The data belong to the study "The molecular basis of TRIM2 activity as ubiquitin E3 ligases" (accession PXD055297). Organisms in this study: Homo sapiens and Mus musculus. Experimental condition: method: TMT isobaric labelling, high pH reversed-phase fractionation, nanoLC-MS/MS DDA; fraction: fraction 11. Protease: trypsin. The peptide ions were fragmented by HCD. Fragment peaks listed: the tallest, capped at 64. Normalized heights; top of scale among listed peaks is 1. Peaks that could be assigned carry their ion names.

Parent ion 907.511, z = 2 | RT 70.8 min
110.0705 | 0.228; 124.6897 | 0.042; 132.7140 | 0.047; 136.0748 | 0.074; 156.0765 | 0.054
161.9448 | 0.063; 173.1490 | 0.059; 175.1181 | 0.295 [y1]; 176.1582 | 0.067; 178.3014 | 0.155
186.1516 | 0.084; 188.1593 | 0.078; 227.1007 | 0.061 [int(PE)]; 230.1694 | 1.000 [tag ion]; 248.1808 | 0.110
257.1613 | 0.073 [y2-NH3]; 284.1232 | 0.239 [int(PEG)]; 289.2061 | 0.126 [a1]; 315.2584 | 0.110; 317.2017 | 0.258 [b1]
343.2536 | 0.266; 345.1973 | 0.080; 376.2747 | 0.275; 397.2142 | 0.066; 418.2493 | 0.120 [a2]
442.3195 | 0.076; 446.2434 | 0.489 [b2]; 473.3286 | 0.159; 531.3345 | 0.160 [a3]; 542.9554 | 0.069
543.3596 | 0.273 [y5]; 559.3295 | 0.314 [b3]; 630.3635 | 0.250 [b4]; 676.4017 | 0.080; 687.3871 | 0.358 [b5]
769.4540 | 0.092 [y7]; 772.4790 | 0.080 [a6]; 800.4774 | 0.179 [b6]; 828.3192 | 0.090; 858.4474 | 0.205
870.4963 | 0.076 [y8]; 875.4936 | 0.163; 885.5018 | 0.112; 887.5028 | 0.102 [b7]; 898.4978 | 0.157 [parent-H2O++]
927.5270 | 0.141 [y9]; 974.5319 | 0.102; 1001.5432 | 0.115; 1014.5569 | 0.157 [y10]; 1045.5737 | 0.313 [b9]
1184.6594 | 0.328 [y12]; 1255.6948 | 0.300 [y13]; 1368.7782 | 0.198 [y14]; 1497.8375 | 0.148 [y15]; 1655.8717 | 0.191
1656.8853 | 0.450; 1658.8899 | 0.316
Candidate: (tmt)-SELAGLSGTPEGLVVR
Match confidence: 0.99
Mods: a TMT 6/10/11-plex tag on the N-terminus; Molecular formula: C76[13C]4H137N20[15N]O26; Calculated mass: 1813.0148 Da; Cleavages seen: 11 of 15; Neutral mass: 1813.007 Da; Specificity: one end was not made by the enzyme; Order not fixed by the main ion series: P10-E11, G12-V15